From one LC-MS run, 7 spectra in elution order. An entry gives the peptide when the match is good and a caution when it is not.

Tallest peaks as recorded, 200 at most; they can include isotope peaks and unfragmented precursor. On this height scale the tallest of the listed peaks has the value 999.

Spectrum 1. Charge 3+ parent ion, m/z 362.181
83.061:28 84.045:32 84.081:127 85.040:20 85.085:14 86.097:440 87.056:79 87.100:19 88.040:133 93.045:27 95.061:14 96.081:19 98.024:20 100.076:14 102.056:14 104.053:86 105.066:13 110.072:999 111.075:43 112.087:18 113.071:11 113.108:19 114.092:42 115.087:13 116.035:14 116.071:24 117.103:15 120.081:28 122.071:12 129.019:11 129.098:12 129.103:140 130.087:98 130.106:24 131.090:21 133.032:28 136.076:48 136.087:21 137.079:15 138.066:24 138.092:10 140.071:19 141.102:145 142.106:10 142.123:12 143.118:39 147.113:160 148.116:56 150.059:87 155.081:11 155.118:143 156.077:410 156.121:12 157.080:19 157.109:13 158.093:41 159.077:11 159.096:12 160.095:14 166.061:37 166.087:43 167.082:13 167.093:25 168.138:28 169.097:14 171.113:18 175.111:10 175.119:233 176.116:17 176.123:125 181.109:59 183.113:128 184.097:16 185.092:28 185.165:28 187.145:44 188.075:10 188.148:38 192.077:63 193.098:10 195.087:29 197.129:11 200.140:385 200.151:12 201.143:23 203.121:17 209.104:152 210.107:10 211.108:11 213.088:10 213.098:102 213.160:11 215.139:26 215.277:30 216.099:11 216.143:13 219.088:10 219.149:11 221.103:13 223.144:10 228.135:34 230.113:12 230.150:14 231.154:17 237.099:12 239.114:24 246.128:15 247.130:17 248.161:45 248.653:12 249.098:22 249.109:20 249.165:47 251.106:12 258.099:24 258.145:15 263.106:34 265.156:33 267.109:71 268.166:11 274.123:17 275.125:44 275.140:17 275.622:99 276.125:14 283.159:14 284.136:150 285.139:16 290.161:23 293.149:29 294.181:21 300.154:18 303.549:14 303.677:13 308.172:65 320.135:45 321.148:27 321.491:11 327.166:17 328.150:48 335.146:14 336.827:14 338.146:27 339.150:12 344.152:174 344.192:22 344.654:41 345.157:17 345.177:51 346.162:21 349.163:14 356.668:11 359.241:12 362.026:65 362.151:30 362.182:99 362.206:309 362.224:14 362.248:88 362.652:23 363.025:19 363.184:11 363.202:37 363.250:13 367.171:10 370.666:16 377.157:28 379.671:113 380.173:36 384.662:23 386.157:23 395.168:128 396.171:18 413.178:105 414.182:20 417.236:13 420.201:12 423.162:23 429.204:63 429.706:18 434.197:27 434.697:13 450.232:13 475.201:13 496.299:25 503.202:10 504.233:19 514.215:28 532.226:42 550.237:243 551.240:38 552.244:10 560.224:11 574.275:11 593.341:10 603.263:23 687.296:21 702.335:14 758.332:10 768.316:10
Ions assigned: 156.077 [y1], 213.098 [y2], 284.136 [y3], 413.178 [y4], 550.237 [y5], 275.622 [y5++], 687.296 [y6], 344.152 [y6++], 758.332 [y7], 379.671 [y7++], 429.204 [y8++], 228.135 [b2], 138.066 [y1-H2O], 195.087 [y2-H2O], 395.168 [y4-H2O], 532.226 [y5-H2O], 335.146 [y6-H2O++], 370.666 [y7-H2O++], 420.201 [y8-H2O++], 211.108 [b2-NH3], 87.056 [a1], 200.140 [a2], 362.182 [prec+++], 143.118 [VA-CO internal], 171.113 [VA internal], 181.109 [AH-CO internal], 185.165 [IV-CO internal], 209.104 [AH internal], 213.160 [IV internal], 239.114 [HE-CO internal], 247.130 [HH-CO internal], 249.098 [HE-H2O internal], 267.109 [HE internal], 275.125 [HH internal], 308.172 [VAH internal], 320.135 [HEA-H2O internal], 338.146 [HEA internal], 346.162 [AHH internal], 84.045 [Imm-E-H2O], 86.097 [Imm-L/I], 102.056 [Imm-E], 110.072 [Imm-H], 87.100 [Imm-L/I isotope], 111.075 [Imm-H isotope], 157.080 [y1 isotope], 201.143 [a2 isotope], 210.107 [AH internal isotope], 276.125 [y5++ isotope], 285.139 [y3 isotope], 339.150 [HEA internal isotope], 344.654 [y6++ isotope], 345.157 [y6++ 2nd isotope], 380.173 [y7++ isotope], 396.171 [y4-H2O isotope], 414.182 [y4 isotope], 429.706 [y8++ isotope], 551.240 [y5 isotope], 552.244 [y5 2nd isotope]
Best hit: NIVAHHEAGH - high

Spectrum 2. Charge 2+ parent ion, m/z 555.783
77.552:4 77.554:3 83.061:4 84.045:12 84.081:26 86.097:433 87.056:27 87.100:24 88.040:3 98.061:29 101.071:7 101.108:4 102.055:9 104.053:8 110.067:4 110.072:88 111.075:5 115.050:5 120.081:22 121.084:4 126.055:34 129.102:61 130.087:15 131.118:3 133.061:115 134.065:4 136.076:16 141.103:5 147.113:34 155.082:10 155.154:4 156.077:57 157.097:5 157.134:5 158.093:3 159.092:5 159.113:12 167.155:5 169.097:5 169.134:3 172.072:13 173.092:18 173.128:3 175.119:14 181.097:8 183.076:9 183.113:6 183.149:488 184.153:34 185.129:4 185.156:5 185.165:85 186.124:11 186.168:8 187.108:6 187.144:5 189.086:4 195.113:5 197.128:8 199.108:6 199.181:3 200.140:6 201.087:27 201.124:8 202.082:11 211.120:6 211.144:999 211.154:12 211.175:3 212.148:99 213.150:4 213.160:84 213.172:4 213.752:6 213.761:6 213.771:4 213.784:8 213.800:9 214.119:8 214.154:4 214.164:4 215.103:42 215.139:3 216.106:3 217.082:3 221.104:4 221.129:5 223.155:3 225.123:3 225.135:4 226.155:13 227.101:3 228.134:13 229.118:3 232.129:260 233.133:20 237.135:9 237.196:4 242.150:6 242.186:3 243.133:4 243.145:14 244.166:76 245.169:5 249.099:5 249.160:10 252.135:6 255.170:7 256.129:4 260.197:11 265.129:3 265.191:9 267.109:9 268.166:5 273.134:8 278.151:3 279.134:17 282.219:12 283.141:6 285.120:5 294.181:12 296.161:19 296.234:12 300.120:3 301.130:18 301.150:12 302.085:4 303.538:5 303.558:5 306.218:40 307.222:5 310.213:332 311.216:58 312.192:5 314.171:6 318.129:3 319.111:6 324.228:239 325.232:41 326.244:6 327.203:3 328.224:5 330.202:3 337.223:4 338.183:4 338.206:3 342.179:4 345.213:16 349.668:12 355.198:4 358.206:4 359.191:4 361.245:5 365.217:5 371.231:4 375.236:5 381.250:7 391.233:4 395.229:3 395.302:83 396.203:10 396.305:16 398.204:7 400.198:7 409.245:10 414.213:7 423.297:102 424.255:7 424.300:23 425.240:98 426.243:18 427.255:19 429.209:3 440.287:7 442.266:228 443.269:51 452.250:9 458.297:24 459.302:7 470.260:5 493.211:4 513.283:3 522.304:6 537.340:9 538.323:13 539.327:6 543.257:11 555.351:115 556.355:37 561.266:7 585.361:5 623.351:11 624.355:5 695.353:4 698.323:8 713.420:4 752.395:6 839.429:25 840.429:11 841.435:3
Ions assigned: none made
Best hit: none found

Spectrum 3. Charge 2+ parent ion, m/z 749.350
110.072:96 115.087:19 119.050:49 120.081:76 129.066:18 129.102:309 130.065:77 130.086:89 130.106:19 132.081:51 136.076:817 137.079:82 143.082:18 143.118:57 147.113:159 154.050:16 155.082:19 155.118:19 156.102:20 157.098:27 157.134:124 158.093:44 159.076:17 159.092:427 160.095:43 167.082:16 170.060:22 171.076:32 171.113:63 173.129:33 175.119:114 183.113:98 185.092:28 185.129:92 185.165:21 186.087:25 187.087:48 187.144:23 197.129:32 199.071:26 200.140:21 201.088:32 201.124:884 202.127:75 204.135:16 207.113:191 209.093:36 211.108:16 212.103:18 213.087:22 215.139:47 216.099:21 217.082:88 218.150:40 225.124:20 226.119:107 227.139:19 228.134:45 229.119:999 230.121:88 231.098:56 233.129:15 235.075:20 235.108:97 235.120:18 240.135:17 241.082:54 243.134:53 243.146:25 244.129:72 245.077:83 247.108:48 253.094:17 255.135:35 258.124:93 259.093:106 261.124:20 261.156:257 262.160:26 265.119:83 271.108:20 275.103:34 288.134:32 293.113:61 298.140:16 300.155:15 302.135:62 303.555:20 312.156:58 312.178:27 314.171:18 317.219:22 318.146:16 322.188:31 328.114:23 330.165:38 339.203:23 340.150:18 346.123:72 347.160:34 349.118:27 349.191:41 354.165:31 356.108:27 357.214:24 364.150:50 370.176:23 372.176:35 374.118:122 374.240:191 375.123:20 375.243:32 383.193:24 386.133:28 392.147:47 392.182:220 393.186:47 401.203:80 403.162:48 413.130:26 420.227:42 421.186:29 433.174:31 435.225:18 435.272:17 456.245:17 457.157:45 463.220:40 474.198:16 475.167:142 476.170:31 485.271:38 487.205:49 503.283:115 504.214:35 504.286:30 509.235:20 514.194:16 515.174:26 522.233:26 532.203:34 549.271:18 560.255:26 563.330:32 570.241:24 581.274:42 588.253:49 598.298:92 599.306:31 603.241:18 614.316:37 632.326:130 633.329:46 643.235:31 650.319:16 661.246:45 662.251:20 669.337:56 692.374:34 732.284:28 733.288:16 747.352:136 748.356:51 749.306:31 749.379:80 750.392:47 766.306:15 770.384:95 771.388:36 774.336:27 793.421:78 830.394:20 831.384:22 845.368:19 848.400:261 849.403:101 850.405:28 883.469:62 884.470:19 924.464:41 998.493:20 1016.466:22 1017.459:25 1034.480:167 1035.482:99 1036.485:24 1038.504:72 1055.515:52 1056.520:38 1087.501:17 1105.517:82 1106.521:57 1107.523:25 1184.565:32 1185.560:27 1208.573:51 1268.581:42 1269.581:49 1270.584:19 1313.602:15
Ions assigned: 147.113 [y1], 261.156 [y2], 374.240 [y3], 503.283 [y4], 632.326 [y5], 747.352 [y6], 848.400 [y7], 1034.480 [y8], 1105.517 [y9], 1268.581 [y10], 229.119 [b2], 392.182 [b3], 463.220 [b4], 129.102 [y1-H2O], 130.086 [y1-NH3], 243.146 [y2-H2O], 244.129 [y2-NH3], 357.214 [y3-NH3], 485.271 [y4-H2O], 614.316 [y5-H2O], 830.394 [y7-H2O], 1016.466 [y8-H2O], 1017.459 [y8-NH3], 509.235 [y8-NH3++], 1087.501 [y9-H2O], 211.108 [b2-H2O], 201.124 [a2], 435.225 [a4], 199.071 [TD-H2O internal], 200.140 [LN-CO internal], 207.113 [YA-CO internal], 215.139 [EL-CO internal], 217.082 [TD internal], 225.124 [EL-H2O internal], 228.134 [LN internal], 231.098 [EE-CO internal], 235.108 [YA internal], 241.082 [EE-H2O internal], 243.134 [EL internal], 245.077 [DE internal], 258.124 [AW internal], 259.093 [EE internal], 265.119 [EY-CO internal], 275.103 [EY-H2O internal], 288.134 [WT internal], 293.113 [EY internal], 328.114 [TDE-H2O internal], 346.123 [TDE internal], 354.165 [EEL-H2O internal], 356.108 [DEE-H2O internal], 364.150 [EYA internal], 372.176 [EEL internal], 374.118 [DEE internal], 403.162 [WTD internal], 421.186 [YAW internal], 474.198 [AWTD internal], 475.167 [TDEE internal], 487.205 [DEEL internal], 522.233 [YAWT internal], 532.203 [WTDE internal], 136.076 [Imm-Y], 159.092 [Imm-W], 130.106 [y1-H2O isotope], 137.079 [Imm-Y isotope], 160.095 [Imm-W isotope], 202.127 [a2 isotope], 230.121 [b2 isotope], 262.160 [y2 isotope], 375.123 [DEE internal isotope], 375.243 [y3 isotope], 393.186 [b3 isotope], 476.170 [TDEE internal isotope], 504.286 [y4 isotope], 633.329 [y5 isotope], 748.356 [y6 isotope], 849.403 [y7 isotope], 850.405 [y7 2nd isotope], 1035.482 [y8 isotope], 1036.485 [y8 2nd isotope], 1106.521 [y9 isotope], 1107.523 [y9 2nd isotope], 1269.581 [y10 isotope], 1270.584 [y10 2nd isotope]
Best hit: VEYAWTDEELNK with an M+1 precursor - high

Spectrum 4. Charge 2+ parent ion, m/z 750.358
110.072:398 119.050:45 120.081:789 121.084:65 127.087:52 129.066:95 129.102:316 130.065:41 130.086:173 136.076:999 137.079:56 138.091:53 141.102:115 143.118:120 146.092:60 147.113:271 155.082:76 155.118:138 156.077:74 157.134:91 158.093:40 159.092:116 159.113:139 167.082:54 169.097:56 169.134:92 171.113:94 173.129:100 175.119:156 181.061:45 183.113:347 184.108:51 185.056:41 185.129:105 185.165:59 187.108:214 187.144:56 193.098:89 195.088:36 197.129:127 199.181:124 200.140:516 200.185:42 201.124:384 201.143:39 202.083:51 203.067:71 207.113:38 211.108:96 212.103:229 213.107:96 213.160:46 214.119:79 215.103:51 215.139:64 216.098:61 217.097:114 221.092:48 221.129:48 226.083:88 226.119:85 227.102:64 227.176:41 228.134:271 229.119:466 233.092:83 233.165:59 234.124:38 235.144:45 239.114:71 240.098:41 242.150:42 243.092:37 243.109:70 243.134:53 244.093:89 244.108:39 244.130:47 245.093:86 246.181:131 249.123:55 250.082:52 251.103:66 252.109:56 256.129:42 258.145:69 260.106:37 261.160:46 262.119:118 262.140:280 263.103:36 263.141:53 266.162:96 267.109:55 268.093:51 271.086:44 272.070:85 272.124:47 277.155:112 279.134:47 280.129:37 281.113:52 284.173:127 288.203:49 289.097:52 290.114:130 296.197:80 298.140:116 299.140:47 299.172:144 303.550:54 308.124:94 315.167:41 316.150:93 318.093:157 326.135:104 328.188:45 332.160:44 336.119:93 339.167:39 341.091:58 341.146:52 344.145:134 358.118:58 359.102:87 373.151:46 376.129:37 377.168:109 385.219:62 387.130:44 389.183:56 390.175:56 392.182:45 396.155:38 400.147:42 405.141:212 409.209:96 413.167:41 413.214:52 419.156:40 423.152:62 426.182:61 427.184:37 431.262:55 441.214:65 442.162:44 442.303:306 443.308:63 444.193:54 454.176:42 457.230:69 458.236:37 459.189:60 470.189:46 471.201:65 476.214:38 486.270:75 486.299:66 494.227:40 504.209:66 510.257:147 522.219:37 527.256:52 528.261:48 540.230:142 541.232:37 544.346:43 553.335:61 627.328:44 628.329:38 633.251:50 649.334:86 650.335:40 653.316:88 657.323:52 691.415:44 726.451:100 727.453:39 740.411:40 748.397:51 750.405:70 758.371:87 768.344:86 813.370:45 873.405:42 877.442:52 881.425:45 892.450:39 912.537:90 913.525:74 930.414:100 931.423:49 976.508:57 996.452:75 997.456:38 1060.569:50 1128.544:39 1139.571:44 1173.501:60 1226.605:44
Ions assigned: 147.113 [y1], 262.140 [y2], 377.168 [y3], 540.230 [y4], 653.316 [y5], 768.344 [y6], 881.425 [y7], 441.214 [y7++], 996.452 [y8], 262.119 [b2], 390.175 [b3], 129.102 [y1-H2O], 130.086 [y1-NH3], 244.130 [y2-H2O], 522.219 [y4-H2O], 244.108 [b2-H2O], 245.093 [b2-NH3], 373.151 [b3-NH3], 234.124 [a2], 344.145 [DID internal], 392.182 [DLY internal], 457.230 [LDID internal], 120.081 [Imm-F], 136.076 [Imm-Y], 121.084 [Imm-F isotope], 137.079 [Imm-Y isotope], 263.141 [y2 isotope], 458.236 [LDID internal isotope], 541.232 [y4 isotope], 997.456 [y8 isotope]
Best hit: FNQLDIDLYDDK with an M+1 precursor - high

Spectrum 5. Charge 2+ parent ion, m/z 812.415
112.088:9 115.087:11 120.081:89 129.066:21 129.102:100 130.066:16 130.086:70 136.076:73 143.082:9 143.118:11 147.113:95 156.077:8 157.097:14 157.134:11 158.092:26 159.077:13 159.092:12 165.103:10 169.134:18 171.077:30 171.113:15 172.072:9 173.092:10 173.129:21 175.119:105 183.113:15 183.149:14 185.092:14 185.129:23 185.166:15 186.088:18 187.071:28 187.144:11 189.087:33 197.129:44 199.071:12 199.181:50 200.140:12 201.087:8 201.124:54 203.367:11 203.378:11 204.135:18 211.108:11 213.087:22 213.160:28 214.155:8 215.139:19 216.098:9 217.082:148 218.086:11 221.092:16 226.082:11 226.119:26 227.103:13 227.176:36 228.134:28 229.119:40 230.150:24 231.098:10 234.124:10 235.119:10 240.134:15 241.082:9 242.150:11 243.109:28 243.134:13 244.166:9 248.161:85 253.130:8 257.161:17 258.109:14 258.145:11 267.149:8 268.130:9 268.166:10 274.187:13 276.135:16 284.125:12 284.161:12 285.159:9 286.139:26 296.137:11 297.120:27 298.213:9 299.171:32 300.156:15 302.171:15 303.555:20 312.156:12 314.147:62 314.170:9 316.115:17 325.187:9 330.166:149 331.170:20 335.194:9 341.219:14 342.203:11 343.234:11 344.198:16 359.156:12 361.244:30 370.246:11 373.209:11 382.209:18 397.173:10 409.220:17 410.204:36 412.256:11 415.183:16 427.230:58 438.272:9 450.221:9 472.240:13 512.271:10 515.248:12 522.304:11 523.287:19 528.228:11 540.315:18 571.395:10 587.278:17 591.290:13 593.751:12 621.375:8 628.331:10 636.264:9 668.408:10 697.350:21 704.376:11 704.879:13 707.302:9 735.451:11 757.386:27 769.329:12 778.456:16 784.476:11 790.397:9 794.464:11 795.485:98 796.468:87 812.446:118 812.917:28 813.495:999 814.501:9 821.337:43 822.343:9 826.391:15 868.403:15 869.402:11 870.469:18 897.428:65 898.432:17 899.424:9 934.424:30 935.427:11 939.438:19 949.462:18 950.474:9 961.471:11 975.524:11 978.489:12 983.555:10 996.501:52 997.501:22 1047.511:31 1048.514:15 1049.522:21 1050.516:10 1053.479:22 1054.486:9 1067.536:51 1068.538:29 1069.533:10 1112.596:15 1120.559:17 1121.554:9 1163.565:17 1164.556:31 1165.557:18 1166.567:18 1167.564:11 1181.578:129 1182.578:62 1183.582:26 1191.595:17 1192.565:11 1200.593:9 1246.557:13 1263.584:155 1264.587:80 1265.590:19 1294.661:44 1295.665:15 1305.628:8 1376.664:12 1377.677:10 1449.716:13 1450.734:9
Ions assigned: 147.113 [y1], 248.161 [y2], 361.244 [y3], 697.350 [y6], 826.391 [y7], 897.428 [y8], 996.501 [y9], 1067.536 [y10], 1181.578 [y11], 591.290 [y11++], 1294.661 [y12], 704.376 [y13++], 217.082 [b2], 330.166 [b3], 628.331 [b6], 1263.584 [b12], 1376.664 [b13], 129.102 [y1-H2O], 130.086 [y1-NH3], 230.150 [y2-H2O], 343.234 [y3-H2O], 978.489 [y9-H2O], 1049.522 [y10-H2O], 1163.565 [y11-H2O], 1164.556 [y11-NH3], 199.071 [b2-H2O], 312.156 [b3-H2O], 1246.557 [b12-NH3], 189.087 [a2], 302.171 [a3], 242.150 [AVA internal], 299.171 [INA internal], 300.156 [VAE internal], 341.219 [LIN internal], 342.203 [DLI internal], 412.256 [LINA internal], 218.086 [b2 isotope], 331.170 [b3 isotope], 704.879 [y13++ isotope], 898.432 [y8 isotope], 997.501 [y9 isotope], 1050.516 [y10-H2O isotope], 1068.538 [y10 isotope], 1069.533 [y10 2nd isotope], 1165.557 [y11-NH3 isotope], 1166.567 [y11-NH3 2nd isotope], 1167.564 [y11-NH3 3rd isotope], 1182.578 [y11 isotope], 1183.582 [y11 2nd isotope], 1264.587 [b12 isotope], 1265.590 [b12 2nd isotope], 1295.665 [y12 isotope], 1377.677 [b13 isotope]
Best hit: TDLINAVAEQADLTK with a sodium ion in place of a proton (+21.982 Da) (unlocalised) - fairly high

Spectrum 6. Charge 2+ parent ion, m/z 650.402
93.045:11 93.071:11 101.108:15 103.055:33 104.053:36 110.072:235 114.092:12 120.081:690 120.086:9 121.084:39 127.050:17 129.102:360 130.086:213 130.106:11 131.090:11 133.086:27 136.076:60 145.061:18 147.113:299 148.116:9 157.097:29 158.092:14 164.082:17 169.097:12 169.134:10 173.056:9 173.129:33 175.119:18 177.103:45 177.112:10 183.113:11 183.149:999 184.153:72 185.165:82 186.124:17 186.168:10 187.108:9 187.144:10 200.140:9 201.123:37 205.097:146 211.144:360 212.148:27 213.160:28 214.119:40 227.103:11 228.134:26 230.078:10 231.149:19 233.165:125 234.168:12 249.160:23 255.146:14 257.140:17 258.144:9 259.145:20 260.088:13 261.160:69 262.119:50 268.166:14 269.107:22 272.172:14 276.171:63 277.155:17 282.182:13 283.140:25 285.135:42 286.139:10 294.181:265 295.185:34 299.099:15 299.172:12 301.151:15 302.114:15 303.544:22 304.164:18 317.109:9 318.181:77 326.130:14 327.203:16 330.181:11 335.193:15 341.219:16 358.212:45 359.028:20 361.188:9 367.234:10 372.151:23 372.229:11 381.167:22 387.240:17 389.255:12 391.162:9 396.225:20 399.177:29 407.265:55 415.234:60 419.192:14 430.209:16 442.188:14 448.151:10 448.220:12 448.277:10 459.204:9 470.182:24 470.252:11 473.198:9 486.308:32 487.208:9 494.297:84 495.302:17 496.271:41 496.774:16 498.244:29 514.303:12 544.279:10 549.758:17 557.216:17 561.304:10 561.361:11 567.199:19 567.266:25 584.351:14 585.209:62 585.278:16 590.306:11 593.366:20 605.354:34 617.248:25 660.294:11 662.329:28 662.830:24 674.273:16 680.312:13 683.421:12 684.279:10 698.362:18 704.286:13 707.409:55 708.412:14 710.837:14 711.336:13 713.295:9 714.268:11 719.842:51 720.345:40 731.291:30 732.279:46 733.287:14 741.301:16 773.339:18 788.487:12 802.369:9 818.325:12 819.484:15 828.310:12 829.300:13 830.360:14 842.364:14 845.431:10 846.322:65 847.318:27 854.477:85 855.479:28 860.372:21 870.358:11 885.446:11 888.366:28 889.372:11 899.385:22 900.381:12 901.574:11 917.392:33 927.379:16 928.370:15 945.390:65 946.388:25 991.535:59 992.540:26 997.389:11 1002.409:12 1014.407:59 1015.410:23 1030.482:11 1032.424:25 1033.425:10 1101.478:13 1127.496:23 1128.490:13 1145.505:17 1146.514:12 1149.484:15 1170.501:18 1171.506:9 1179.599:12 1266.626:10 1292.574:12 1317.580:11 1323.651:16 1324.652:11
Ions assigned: none made
Best hit: no reliable match

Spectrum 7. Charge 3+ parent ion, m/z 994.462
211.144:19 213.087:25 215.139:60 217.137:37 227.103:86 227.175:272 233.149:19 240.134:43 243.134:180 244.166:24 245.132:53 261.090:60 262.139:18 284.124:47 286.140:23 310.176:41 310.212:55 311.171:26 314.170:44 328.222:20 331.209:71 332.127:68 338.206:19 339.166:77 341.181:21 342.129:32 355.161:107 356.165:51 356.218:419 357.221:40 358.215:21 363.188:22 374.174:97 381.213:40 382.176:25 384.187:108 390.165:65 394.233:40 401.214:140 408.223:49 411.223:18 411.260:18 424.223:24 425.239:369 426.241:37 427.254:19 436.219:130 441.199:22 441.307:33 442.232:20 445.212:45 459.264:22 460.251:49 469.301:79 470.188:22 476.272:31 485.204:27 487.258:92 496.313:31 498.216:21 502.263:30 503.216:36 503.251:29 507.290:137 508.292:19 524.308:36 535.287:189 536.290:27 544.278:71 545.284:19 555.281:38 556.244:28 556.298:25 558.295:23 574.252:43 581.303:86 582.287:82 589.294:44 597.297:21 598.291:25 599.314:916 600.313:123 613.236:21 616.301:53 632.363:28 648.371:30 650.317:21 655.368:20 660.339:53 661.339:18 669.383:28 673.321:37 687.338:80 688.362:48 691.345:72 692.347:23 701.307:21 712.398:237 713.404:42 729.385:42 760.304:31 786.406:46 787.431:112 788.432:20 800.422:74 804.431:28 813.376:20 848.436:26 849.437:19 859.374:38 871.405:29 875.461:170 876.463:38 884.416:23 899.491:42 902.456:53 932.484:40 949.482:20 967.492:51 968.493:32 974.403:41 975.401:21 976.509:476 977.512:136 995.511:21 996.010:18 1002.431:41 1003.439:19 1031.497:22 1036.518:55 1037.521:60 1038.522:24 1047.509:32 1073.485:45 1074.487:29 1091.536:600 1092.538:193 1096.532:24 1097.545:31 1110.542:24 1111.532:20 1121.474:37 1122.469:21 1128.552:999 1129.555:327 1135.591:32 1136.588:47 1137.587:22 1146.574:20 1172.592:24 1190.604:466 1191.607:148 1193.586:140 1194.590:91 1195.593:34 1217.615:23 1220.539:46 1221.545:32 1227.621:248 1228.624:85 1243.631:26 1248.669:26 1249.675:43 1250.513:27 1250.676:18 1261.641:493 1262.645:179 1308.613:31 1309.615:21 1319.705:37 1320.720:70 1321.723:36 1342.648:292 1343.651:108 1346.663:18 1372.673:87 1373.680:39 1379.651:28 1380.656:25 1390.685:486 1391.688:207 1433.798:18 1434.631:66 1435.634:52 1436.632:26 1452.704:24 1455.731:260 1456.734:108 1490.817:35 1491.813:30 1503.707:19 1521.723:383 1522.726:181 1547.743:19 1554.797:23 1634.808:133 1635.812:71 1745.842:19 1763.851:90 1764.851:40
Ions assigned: 310.176 [y2], 381.213 [y3], 544.278 [y4], 691.345 [y5], 804.431 [y6], 967.492 [y7], 1096.532 [y8], 1193.586 [y9], 597.297 [y9++], 1308.613 [y10], 1379.651 [y11], 1547.743 [y13], 314.170 [b3], 871.405 [b8], 1002.431 [b9], 1073.485 [b10], 1220.539 [b11], 1434.631 [b13], 545.284 [y4 isotope], 692.347 [y5 isotope], 968.493 [y7 isotope], 1003.439 [b9 isotope], 1074.487 [b10 isotope], 1097.545 [y8 isotope], 1194.590 [y9 isotope], 1195.593 [y9 2nd isotope], 1221.545 [b11 isotope], 1309.615 [y10 isotope], 1380.656 [y11 isotope], 1435.634 [b13 isotope], 1436.632 [b13 2nd isotope]
Best hit: ALEFN[+0.9840]GTHMAFVDPAADPEYIFYAYK - fairly high

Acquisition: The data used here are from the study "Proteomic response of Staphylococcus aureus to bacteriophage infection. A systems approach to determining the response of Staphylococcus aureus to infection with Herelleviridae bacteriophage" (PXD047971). In terms of species, the sample is from Staphylococcus aureus. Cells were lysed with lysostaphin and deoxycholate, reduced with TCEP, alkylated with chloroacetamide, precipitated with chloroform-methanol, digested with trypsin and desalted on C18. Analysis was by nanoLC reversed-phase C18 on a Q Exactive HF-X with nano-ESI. The sample: strain: SA191REV (sequence type 239); material: cells; medium: LB. The proteins had been digested by trypsin.